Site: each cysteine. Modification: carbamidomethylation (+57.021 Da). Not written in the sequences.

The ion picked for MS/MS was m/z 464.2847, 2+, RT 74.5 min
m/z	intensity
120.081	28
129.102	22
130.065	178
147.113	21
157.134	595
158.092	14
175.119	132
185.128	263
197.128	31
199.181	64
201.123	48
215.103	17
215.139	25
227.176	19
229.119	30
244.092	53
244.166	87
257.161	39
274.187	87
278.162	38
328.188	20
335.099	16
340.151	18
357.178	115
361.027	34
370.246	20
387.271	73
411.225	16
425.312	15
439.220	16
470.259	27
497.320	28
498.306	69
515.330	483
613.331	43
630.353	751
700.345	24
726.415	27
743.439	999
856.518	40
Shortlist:
1) ALLDQIVR - 0.99
Modified residues: none
Chemical formula: C41H74N12O12
Calculated mass: 926.5549 Da
Explained intensity: 87%
Bond coverage: 7 of 7
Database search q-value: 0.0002
Source protein: Meiosis-specific nuclear structural protein 1 (g.12365, A0A1B6FJ99)
Position in protein: 44-51
Precursor neutral mass: 926.555 Da
Fragment ions: 175.119 y1 | 274.187 y2 | 387.271 y3 | 515.330 y4 | 630.353 y5 | 743.439 y6 | 856.518 y7 | 185.128 b2 | 158.092 y1-NH3 | 257.161 y2-NH3 | 370.246 y3-NH3 | 497.320 y4-H2O | 498.306 y4-NH3 | 613.331 y5-NH3 | 726.415 y6-NH3 | 157.134 a2 | 199.181 int LL-CO | 201.123 int LD-CO | 227.176 int LL | 229.119 int LD | 244.092 int DQ | 357.178 int LDQ | 470.259 int LLDQ

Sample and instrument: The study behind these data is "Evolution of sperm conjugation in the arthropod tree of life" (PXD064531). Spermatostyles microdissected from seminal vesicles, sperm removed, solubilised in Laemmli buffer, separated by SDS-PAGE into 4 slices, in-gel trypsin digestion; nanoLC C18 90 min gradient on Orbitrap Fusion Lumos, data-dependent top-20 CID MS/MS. Sample conditions: organism: Cuerna striata; material: spermatostyles (pooled from several males); extract: SDS-PAGE gel slice, in-gel tryptic digest; fraction: gel slice 3. The protease used was trypsin. Run on Orbitrap Fusion Lumos.